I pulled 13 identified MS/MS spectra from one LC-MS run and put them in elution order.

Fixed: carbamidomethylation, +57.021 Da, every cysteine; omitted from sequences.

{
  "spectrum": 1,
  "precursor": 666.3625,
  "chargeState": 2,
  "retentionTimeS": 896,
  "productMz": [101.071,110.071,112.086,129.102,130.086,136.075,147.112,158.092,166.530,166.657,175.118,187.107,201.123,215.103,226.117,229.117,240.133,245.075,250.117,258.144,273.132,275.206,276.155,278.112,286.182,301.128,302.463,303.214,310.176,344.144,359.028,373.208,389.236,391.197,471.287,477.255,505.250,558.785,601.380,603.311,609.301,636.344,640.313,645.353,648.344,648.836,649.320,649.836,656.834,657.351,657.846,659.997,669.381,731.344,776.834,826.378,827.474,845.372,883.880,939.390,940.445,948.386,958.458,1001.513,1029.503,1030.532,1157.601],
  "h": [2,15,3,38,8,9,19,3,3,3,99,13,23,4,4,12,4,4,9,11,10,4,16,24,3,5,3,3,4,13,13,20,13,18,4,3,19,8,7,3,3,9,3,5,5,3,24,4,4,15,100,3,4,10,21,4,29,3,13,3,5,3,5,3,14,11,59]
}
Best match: YGQRPENALKR (90%)
Mass error: -0.1 ppm | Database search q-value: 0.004
Annotation: 657.846 precursor-NH3^2+, 175.118 y1, 1157.601 b10, 827.474 y7, 505.250 b4, 657.351 precursor-H2O^2+, 1029.503 b9, 731.344 b6, 136.075 immonium Y, 601.380 y5, 1001.513 a9, 112.086 immonium R-NH3, 303.214 y2, 286.182 y2-NH3, 158.092 y1-NH3, 477.255 a4, 101.071 immonium Q

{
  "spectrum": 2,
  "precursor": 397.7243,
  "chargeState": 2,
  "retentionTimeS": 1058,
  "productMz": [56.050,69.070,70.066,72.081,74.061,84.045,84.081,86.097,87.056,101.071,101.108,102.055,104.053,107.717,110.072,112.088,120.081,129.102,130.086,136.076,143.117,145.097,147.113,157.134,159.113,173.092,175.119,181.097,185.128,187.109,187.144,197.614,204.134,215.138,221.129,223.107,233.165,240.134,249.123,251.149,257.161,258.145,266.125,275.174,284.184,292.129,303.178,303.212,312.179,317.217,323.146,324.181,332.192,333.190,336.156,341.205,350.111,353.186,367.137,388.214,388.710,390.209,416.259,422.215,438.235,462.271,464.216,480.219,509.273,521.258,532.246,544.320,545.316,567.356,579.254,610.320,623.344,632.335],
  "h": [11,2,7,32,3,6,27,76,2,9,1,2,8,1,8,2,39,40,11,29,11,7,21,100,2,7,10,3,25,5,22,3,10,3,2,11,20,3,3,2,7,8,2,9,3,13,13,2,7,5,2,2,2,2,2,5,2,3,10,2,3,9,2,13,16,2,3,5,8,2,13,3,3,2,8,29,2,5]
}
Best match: AITAYQK (98%)
Mass error: +0.8 ppm | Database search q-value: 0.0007
Annotation: 157.134 a2, 86.097 immonium L/I, 129.102 y1-H2O, 610.320 y5, 136.076 immonium Y, 84.081 immonium K-NH3, 185.128 b2, 187.144 int. IT-CO, 147.113 y1, 438.235 y3, 292.129 int. YQ, 130.086 y1-NH3, 101.071 immonium Q, 275.174 y2, 258.145 y2-NH3, 509.273 y4, 173.092 int. TA, 145.097 int. TA-CO, 257.161 y2-H2O, 84.045 immonium Q-NH3, 74.061 immonium T, 215.138 int. IT, 464.216 int. TAYQ, 336.156 int. TAY, 101.108 immonium K

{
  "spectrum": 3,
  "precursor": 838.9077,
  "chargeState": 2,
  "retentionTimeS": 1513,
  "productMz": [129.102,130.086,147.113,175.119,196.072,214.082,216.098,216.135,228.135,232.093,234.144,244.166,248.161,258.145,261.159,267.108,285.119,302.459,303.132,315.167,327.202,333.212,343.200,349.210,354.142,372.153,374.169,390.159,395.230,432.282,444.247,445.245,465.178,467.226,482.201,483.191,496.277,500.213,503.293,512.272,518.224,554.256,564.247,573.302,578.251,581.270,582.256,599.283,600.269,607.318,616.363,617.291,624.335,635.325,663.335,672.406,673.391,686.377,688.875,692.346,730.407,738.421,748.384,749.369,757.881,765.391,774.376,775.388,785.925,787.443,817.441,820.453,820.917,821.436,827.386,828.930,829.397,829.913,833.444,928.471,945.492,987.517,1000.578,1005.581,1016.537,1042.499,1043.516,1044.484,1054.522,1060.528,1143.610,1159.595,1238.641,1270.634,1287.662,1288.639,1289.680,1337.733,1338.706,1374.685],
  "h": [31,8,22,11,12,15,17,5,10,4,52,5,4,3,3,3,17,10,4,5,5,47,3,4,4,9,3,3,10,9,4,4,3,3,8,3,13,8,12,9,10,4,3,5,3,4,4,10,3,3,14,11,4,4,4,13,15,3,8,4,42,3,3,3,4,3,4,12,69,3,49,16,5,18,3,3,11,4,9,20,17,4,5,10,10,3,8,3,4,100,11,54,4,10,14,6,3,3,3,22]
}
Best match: GSSASQVDQSGGPSVVSK (99%)
Mass error: -0.3 ppm | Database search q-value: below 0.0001
Annotation: 1060.528 y11, 1159.595 y12, 234.144 y2, 817.441 y9, 333.212 y3, 730.407 y8, 129.102 y1-H2O, 147.113 y1, 1374.685 y14, 928.471 y10-NH3, 945.492 y10, 216.098 int. SQ, 285.119 b4-H2O, 214.082 b3-H2O, 673.391 y7, 616.363 y6, 1287.662 y13, 617.291 b7, 518.224 b6, 1270.634 y13-NH3, 599.283 b7-H2O, 228.135 int. QV, 432.282 y4, 372.153 b5-H2O, 500.213 b6-H2O, 1043.516 y11-NH3, 130.086 y1-NH3, 216.135 y2-H2O, 315.167 int. SQV, 232.093 b3, 635.325 y13-H2O^2+, 829.913 precursor-H2O^2+, 303.132 b4, 757.881 y16-H2O^2+, 1042.499 y11-H2O, 390.159 b5, 600.269 b7-NH3, 374.169 int. SASQ

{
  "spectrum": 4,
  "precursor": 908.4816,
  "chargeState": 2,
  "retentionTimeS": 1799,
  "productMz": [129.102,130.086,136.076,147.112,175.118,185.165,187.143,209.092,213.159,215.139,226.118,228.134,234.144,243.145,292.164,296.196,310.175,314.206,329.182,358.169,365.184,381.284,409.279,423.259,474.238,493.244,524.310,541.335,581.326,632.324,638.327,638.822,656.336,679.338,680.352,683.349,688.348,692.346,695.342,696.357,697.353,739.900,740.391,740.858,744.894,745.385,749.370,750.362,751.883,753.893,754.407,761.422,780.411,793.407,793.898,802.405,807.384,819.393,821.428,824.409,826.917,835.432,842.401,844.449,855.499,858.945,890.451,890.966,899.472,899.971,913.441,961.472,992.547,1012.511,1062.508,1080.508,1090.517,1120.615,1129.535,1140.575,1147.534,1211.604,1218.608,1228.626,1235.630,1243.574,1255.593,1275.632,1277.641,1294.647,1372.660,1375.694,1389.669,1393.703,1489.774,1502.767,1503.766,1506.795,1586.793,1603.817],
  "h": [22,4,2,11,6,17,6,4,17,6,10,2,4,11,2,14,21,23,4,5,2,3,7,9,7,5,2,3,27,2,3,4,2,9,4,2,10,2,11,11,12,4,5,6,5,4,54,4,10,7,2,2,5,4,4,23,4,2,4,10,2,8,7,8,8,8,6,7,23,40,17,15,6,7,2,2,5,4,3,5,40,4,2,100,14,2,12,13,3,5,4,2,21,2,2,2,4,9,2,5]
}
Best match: VLTLNKGEHQDGTLYK (99%)
Mass error: -2.2 ppm | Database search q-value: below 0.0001
Annotation: 1147.534 y10, 899.971 precursor-NH3^2+, 581.326 y5, 314.206 b3, 899.472 precursor-H2O^2+, 802.405 y14^2+, 129.102 y1-H2O, 310.175 y2, 1389.669 y12, 213.159 b2, 185.165 a2, 961.472 y8, 296.196 b3-H2O, 1235.630 b11, 1275.632 y11, 697.353 b13^2+, 147.112 y1, 695.342 y12^2+, 696.357 y6, 243.145 int. NK, 751.883 y13^2+, 824.409 y7, 688.348 b13-H2O^2+, 423.259 y3, 679.338 y6-NH3, 1506.795 b14, 858.945 y15^2+, 835.432 b15^2+, 855.499 b8, 409.279 b4-H2O, 753.893 b14^2+, 992.547 b9, 187.143 int. LT-CO, 215.139 int. LT, 1603.817 y14, 744.894 b14-H2O^2+, 1090.517 y9, 745.385 b14-NH3^2+, 130.086 y1-NH3, 329.182 int. TLN, 1120.615 b10, 793.407 y14-H2O^2+, 1372.660 y12-NH3, 793.898 y14-NH3^2+, 807.384 y7-NH3, 541.335 b5, 1129.535 y10-H2O, 638.327 y11^2+, 136.076 immonium Y, 292.164 y2-H2O, 524.310 y4, 228.134 int. LN, 1393.703 b13, 826.917 b15-NH3^2+, 1489.774 b14-NH3, 1502.767 y13, 1375.694 b13-H2O, 1586.793 y14-NH3, 1218.608 b11-NH3

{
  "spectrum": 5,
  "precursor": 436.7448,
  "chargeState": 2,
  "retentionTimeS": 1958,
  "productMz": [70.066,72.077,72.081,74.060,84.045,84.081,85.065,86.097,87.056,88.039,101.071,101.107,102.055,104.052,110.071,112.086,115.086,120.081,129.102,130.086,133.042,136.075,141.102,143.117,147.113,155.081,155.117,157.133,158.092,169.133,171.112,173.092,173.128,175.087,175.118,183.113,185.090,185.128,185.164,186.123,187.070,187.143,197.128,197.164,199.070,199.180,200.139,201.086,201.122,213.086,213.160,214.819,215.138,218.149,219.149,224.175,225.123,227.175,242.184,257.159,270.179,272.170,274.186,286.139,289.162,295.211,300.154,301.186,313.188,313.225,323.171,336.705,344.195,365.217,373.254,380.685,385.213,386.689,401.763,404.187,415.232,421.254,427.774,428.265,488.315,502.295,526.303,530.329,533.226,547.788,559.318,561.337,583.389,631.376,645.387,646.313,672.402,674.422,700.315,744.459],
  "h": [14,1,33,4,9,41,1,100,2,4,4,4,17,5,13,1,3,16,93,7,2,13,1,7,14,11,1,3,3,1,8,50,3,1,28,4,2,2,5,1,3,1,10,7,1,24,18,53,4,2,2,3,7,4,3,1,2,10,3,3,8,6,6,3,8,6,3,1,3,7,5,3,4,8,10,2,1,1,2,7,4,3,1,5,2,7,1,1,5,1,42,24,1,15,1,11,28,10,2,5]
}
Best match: AELGEVVR (99%)
Mass error: -1.5 ppm | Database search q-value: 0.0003
Annotation: 86.097 immonium L/I, 201.086 b2, 173.092 a2, 559.318 y5, 72.081 immonium V, 672.402 y6, 175.118 y1, 102.055 immonium E, 373.254 y3, 84.045 immonium E-H2O, 502.295 y4, 274.186 y2, 286.139 int. GEV, 158.092 y1-NH3, 257.159 y2-NH3, 336.705 y6^2+, 300.154 int. ELG, 112.086 immonium R-NH3
Probable co-eluting peptide: AKLPVFAK/2 at m/z 437.28, with 147.113 y1, 200.139 b2, 218.149 y2, 313.225 b3, 365.217 y3, 561.337 y5, 674.422 y6

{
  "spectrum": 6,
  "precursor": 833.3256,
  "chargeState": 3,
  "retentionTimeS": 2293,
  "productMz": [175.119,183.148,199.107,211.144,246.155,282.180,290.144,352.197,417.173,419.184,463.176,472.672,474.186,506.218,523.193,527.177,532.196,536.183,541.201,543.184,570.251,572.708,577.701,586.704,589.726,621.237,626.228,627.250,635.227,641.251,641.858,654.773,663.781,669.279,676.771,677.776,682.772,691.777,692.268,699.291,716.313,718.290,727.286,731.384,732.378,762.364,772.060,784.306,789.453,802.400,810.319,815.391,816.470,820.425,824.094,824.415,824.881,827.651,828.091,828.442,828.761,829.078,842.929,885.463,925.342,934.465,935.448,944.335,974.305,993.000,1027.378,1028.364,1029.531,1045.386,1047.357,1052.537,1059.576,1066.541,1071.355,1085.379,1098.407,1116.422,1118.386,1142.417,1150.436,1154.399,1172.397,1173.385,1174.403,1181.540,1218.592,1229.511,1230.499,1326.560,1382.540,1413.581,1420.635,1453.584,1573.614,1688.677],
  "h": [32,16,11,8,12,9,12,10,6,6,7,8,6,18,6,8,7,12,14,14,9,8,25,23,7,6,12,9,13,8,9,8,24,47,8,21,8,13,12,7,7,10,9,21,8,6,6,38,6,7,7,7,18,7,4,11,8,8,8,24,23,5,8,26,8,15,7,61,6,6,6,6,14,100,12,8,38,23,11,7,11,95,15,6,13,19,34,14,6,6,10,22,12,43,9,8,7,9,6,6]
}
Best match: TPCDQAHDCSPLATCDYSEDR (99%)
Mass error: -1.2 ppm | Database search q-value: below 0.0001
Annotation: 1045.386 y8, 1116.422 y9, 944.335 y7, 669.279 y5, 1326.560 y11, 784.306 y6, 1172.397 b10, 175.119 y1, 577.701 b10-H2O^2+, 663.781 y11^2+, 586.704 b10^2+, 1229.511 y10, 1154.399 b10-H2O, 506.218 y4, 183.148 int. PL-CO, 543.184 b9^2+, 635.227 b11^2+, 691.777 b12^2+, 1150.436 y19^2+, 626.228 b11-H2O^2+, 290.144 y2, 199.107 b2, 1098.407 y9-H2O, 718.290 b13-H2O^2+, 727.286 b13^2+, 1453.584 b13, 1382.540 b12, 282.180 int. PLA, 472.672 y7^2+, 1413.581 y12, 654.773 y11-H2O^2+, 682.772 b12-H2O^2+, 827.651 precursor-NH3^3+, 925.342 b8, 211.144 int. PL, 1085.379 b9, 463.176 b8^2+, 810.319 b7, 523.193 y8^2+, 1027.378 y8-H2O, 1028.364 y8-NH3, 419.184 y3, 1573.614 y13

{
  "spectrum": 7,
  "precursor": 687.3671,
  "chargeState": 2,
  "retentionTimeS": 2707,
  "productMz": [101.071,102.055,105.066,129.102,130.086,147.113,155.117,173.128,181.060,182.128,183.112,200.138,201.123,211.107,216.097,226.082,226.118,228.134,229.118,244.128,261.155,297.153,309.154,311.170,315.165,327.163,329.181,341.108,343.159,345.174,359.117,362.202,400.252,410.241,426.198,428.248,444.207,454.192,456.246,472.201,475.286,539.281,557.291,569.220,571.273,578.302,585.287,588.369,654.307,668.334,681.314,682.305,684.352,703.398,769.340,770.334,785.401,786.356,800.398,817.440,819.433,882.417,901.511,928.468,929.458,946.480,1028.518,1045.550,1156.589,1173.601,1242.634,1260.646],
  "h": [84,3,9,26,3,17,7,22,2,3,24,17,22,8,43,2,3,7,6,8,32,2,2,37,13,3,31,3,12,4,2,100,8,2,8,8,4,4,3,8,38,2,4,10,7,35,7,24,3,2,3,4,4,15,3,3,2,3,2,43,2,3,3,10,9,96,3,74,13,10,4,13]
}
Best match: LSQVENDLITNK (99%)
Mass error: -0.1 ppm | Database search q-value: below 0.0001
Annotation: 362.202 y3, 946.480 y8, 101.071 immonium Q, 1045.550 y9, 817.440 y7, 216.097 int. SQ, 475.286 y4, 311.170 b3-H2O, 578.302 y10-H2O^2+, 261.155 y2, 329.181 b3, 129.102 y1-H2O, 588.369 y5, 183.112 b2-H2O, 201.123 b2, 173.128 a2, 147.113 y1, 200.138 int. QV-CO, 703.398 y6, 1156.589 y10-NH3, 1260.646 y11, 315.165 int. SQV, 343.159 int. VEN, 928.468 y8-H2O, 1173.601 y10, 929.458 y8-NH3, 244.128 y2-NH3, 428.248 b4, 472.201 int. ENDL, 211.107 int. VE-H2O, 400.252 a4, 228.134 int. QV, 229.118 int. VE, 444.207 int. SQVE, 557.291 b5, 1242.634 y11-H2O, 345.174 y3-NH3, 1028.518 y9-NH3, 102.055 immonium E, 882.417 b8-NH3, 130.086 y1-NH3, 769.340 b7-NH3, 654.307 b6-NH3, 341.108 int. END-H2O, 786.356 b7, 456.246 int. NDLI, 297.153 int. SQV-H2O, 539.281 b5-H2O, 410.241 b4-H2O, 359.117 int. END

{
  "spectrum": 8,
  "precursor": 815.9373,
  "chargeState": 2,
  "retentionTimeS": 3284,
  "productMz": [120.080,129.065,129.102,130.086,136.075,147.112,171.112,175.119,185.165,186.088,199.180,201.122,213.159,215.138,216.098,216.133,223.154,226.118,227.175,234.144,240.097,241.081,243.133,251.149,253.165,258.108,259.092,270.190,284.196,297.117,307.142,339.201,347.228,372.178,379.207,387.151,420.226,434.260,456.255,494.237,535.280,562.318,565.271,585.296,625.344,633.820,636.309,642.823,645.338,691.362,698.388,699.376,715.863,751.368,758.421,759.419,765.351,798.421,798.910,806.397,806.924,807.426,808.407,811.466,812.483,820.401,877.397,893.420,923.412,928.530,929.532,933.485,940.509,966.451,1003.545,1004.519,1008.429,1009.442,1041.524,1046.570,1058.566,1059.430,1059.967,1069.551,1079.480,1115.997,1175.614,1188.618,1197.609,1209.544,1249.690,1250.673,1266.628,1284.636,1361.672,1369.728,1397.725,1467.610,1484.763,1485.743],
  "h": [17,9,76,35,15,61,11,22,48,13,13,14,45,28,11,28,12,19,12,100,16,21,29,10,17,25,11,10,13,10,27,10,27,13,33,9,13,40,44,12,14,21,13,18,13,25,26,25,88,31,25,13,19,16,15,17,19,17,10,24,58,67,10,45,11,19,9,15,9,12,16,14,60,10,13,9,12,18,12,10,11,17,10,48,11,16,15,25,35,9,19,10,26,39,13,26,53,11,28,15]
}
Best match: LRADELLEEQSLSK (99%)
Mass error: +1.6 ppm | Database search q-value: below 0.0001
Annotation: 234.144 y2, 129.102 y1-H2O, 807.426 precursor-NH3^2+, 147.112 y1, 940.509 b8, 806.924 precursor-H2O^2+, 1397.725 b12, 1069.551 b9, 811.466 b7, 456.255 b4, 434.260 y4, 1284.636 b11, 130.086 y1-NH3, 1197.609 b10, 691.362 y6, 243.133 int. EL, 216.133 y2-H2O, 1484.763 b13, 215.138 int. EL-CO, 347.228 y3, 1266.628 b11-H2O, 1369.728 a12, 642.823 b11^2+, 698.388 b6, 633.820 b11-H2O^2+, 562.318 y5, 241.081 int. EE-H2O, 820.401 y7, 585.296 b5, 253.165 b2-NH3, 1175.614 y10, 535.280 b9^2+, 933.485 y8, 201.122 int. SL, 1361.672 y12, 372.178 int. LEE, 199.180 int. LL-CO, 227.175 int. LL, 216.098 int. QS, 259.092 int. EE, 1046.570 y9, 270.190 b2
Probable co-eluting peptide: QEEGQEGIIPQICK/2 at m/z 814.90, with 258.108 b2, 307.142 y2, 387.151 b3, 420.226 y3, 645.338 y5, 758.421 y6, 928.530 y8

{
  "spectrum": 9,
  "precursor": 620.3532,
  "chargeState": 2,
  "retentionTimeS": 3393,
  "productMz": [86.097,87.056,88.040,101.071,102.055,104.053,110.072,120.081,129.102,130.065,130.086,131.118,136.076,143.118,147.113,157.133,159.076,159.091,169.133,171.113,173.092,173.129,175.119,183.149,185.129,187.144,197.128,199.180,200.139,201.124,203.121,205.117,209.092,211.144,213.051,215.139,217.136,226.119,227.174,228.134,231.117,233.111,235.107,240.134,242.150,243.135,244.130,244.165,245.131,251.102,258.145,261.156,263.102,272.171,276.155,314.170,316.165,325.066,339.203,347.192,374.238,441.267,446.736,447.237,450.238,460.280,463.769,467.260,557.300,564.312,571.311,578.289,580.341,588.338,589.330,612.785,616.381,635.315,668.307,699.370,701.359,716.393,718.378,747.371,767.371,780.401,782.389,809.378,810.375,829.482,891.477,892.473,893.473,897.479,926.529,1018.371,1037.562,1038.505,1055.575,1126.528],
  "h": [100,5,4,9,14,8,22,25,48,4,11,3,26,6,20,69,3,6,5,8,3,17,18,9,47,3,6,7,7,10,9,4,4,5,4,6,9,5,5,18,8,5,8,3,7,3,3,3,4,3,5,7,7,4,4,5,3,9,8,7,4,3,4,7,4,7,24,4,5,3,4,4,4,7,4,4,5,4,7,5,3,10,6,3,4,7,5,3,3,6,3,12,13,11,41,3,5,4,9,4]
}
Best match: AIEPLQQLAEK (99%)
Mass error: +3.9 ppm | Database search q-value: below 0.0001
Annotation: 86.097 immonium L/I, 157.133 a2, 129.102 y1-H2O, 185.129 b2, 926.529 y8, 463.769 y8^2+, 147.113 y1, 102.055 immonium E, 130.086 y1-NH3, 716.393 y6, 101.071 immonium Q, 1055.575 y9, 339.203 int. PLQ, 460.280 y4, 588.338 y5, 347.192 y3, 829.482 y7, 699.370 y6-NH3, 314.170 b3, 1037.562 y9-H2O, 258.145 y2-H2O, 580.341 int. PLQQL, 467.260 int. PLQQ, 276.155 y2, 571.311 y5-NH3

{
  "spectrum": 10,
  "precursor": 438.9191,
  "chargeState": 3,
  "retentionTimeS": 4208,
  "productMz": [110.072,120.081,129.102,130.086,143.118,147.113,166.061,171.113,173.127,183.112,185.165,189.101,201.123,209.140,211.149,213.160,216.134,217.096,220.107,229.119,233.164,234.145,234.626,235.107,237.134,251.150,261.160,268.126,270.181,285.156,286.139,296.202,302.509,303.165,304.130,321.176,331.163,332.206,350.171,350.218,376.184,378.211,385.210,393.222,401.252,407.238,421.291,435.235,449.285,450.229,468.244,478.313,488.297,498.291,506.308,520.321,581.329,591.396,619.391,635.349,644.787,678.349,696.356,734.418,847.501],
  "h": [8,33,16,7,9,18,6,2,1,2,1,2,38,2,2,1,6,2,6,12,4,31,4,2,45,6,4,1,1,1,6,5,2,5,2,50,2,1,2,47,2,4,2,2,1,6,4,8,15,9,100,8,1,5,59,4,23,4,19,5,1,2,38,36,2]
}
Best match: VHLVGIDIFSSK (99%)
Mass error: +0.9 ppm | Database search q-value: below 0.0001
Annotation: 468.244 y4, 506.308 b5, 321.176 y3, 350.218 b3, 237.134 b2, 201.123 int. ID-CO, 696.356 y6, 734.418 b7, 120.081 immonium F, 234.145 y2, 581.329 y5, 619.391 b6, 147.113 y1, 129.102 y1-H2O, 449.285 b4, 229.119 int. ID, 143.118 int. GI-CO, 110.072 immonium H, 478.313 a5, 130.086 y1-NH3, 251.150 int. HL, 407.238 int. HLVG, 216.134 y2-H2O, 286.139 int. GID, 303.165 y3-H2O, 234.626 y4^2+, 233.164 int. IF-CO, 421.291 a4, 591.396 a6, 261.160 int. IF, 847.501 b8, 235.107 int. FS, 209.140 a2, 376.184 int. DIF, 678.349 y6-H2O, 171.113 int. GI, 217.096 int. FS-H2O, 385.210 int. VGID, 213.160 int. LV, 185.165 int. LV-CO, 332.206 b3-H2O, 270.181 int. LVG, 488.297 b5-H2O

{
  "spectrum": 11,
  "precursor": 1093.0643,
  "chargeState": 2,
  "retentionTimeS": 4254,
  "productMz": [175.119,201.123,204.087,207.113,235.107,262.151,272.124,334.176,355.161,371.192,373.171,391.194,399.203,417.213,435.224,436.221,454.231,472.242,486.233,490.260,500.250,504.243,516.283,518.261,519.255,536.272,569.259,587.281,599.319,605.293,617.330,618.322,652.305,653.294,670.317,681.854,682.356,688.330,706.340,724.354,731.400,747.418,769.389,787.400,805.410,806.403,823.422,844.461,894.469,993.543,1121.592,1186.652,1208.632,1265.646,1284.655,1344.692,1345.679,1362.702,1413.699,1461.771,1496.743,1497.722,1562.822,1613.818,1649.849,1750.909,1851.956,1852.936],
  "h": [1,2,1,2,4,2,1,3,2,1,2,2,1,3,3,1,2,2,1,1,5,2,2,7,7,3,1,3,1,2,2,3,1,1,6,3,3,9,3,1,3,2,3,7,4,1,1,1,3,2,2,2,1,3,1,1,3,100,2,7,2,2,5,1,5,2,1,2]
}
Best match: SFVTTSTVPGSQVYLVQESR (99%)
Mass error: +3.6 ppm | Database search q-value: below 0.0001
Annotation: 1362.702 y12, 1461.771 y13, 518.261 b5-H2O, 519.255 y4, 1649.849 y15, 1562.822 y14, 235.107 b2, 805.410 b8-H2O, 894.469 y7, 435.224 b4, 618.322 y5, 334.176 b3, 731.400 y6, 417.213 b4-H2O, 706.340 b7-H2O, 1345.679 y12-NH3, 536.272 b5, 682.356 y12^2+ isotope, 1265.646 y11, 681.854 y12^2+, 1750.909 y16, 605.293 b6-H2O, 262.151 y2, 993.543 y8, 207.113 a2, 391.194 y3, 1121.592 y9, 201.123 int. VT, 1851.956 y17, 1208.632 y10, 175.119 y1, 823.422 b8, 1344.692 y12-H2O, 724.354 b7

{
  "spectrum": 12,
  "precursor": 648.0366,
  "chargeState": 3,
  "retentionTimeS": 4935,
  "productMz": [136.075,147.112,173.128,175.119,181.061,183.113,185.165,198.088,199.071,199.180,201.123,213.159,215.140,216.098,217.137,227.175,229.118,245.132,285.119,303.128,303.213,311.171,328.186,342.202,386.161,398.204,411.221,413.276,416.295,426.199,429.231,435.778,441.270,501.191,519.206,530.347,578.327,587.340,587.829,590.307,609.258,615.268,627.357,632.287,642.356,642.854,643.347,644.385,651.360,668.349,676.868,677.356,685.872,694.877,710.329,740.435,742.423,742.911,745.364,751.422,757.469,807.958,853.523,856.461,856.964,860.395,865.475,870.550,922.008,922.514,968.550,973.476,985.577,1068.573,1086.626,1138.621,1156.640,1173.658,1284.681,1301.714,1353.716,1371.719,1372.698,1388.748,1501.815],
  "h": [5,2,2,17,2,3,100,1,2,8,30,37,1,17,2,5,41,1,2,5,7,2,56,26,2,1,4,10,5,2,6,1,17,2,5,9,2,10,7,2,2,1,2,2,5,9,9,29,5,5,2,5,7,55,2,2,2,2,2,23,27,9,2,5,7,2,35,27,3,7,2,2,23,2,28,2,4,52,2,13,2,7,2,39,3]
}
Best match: VIDLISQSTDLLNNLKR (99%)
Mass error: -0.8 ppm | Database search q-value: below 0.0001
Annotation: 185.165 a2, 328.186 b3, 694.877 y12^2+, 1173.658 y10, 229.118 int. ID, 1388.748 y12, 213.159 b2, 865.475 y15^2+, 201.123 int. IS, 644.385 y5, 1086.626 y9, 757.469 y6, 870.550 y7, 342.202 int. IDL, 985.577 y8, 751.422 y13^2+, 175.119 y1, 441.270 b4, 216.098 int. SQ, 1301.714 y11, 413.276 a4, 642.854 y11-NH3^2+, 807.958 y14^2+, 199.180 int. LI-CO, 685.872 y12-H2O^2+, 1371.719 y12-NH3, 303.213 y2, 856.964 y15-NH3^2+, 429.231 int. DLIS, 642.356 precursor-NH3^3+, 227.175 int. LI, 416.295 y3, 651.360 y11^2+, 303.128 int. SQS, 1156.640 y10-NH3, 922.008 y16^2+, 183.113 int. IS-H2O, 742.911 y13-NH3^2+, 1284.681 y11-NH3, 968.550 y8-NH3, 853.523 y7-NH3, 285.119 int. SQS-H2O, 173.128 int. IS-CO, 740.435 y6-NH3, 578.327 y10-H2O^2+, 627.357 y5-NH3, 435.778 y7^2+, 198.088 int. SQ-H2O

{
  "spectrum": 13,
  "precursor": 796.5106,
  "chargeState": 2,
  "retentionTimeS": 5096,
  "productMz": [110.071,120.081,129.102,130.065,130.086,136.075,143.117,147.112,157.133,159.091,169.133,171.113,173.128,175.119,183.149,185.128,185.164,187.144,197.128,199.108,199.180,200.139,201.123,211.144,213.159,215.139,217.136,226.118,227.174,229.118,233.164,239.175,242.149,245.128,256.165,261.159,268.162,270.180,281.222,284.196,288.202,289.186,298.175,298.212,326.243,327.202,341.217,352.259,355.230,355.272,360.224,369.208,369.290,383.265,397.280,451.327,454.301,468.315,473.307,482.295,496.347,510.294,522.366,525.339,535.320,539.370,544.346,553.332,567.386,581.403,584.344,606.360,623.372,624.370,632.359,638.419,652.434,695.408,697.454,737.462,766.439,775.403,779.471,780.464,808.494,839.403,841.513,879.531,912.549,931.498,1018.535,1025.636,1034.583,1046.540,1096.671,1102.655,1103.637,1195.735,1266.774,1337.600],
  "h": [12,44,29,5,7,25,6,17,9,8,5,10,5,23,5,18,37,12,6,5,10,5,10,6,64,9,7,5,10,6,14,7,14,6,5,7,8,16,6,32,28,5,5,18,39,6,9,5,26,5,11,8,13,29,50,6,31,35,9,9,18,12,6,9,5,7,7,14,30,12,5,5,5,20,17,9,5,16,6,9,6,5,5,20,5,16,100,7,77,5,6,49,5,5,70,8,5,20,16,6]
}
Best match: VLIAVAIAPSLALAAAK (99%)
Mass error: -0.4 ppm | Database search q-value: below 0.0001
Annotation: 841.513 y9, 912.549 y10, 1096.671 y12, 213.159 b2, 397.280 b4, 1025.636 y11, 326.243 b3, 185.164 a2, 284.196 int. IAV, 567.386 b6, 129.102 y1-H2O, 355.230 int. IAVA, 1195.735 y13, 185.128 int. IA, 298.212 int. LIA, 496.347 b5, 147.112 y1, 1266.774 y14, 242.149 int. AVA, 553.332 int. PSLALA, 360.224 y4, 201.123 y2-NH3, 171.113 int. AV, 227.174 int. LI, 199.180 int. LI-CO, 473.307 y5, 482.295 int. PSLAL, 157.133 int. IA-CO, 130.086 y1-NH3, 544.346 y6, 143.117 int. AV-CO, 327.202 int. ALAA, 256.165 int. AIA, 200.139 y2-H2O, 298.175 int. PSL, 289.186 y3

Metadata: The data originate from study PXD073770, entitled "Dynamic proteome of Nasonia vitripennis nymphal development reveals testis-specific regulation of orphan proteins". Source species: Nasonia vitripennis. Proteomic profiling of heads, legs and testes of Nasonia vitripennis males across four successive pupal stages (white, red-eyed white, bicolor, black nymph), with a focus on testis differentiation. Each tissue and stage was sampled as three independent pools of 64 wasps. The digesting enzyme was trypsin. Source instrument: Q Exactive HF.